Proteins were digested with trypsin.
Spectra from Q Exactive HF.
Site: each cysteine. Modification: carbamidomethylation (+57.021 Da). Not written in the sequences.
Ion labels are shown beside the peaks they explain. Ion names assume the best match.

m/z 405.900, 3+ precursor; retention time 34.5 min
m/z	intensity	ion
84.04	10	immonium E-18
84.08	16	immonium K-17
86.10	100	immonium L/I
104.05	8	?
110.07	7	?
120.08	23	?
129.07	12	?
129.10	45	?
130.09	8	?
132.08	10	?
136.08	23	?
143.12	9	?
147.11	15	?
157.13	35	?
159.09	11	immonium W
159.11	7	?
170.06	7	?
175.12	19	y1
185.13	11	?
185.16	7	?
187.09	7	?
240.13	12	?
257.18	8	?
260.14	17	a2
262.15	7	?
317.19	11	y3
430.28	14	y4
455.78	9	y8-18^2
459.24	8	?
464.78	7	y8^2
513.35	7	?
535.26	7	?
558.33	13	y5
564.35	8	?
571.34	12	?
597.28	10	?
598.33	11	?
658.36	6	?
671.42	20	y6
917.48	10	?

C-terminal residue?
Residue: arginine (R).

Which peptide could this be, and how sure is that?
{"TWEKLQLAAR": "99%"}